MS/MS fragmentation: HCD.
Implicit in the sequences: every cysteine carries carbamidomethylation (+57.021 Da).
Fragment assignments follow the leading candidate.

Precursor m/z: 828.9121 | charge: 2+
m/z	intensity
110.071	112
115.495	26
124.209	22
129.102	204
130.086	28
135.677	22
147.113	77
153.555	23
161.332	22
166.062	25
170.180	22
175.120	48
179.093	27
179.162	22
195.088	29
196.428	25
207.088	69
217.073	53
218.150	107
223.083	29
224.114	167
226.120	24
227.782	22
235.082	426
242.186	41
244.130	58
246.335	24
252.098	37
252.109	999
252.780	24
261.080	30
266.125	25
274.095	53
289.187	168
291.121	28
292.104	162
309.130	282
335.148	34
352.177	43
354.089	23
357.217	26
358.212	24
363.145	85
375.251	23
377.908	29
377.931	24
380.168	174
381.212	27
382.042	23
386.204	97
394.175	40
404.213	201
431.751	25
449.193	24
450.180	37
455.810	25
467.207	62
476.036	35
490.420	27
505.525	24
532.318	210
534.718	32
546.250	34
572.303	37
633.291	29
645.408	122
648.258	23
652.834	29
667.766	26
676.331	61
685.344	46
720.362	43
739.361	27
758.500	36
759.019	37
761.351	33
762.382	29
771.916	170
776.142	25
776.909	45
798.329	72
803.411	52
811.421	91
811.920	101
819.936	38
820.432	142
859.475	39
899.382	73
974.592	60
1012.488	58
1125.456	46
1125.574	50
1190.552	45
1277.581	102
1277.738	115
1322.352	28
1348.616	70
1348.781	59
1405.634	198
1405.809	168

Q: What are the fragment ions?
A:
imm H 110.071
y1-H2O 129.102
y1-NH3 130.086
y1 147.113
int(HG) 195.088
y2 218.150
a2 224.114
b2-NH3 235.082
int(LK) 242.186
int(KD) 244.130
b2 252.109
int(HGA) 266.125
y3 289.187
b3-H2O 291.121
b3-NH3 292.104
b3 309.130
b4-NH3 363.145
b4 380.168
y4-H2O 386.204
y4 404.213
b5-H2O 449.193
b9^2 450.180

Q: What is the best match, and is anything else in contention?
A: NHGASSEDTLLKDAAK - secure

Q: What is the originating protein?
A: Ubiquitin carboxyl-terminal hydrolase isozyme L1 (UCHL1, P09936), residues 184 to 199.

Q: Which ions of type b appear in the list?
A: b2, b3, b4 and b9.

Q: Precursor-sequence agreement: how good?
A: By calculation the m/z is 828.9130, which means an error of -1.1 ppm.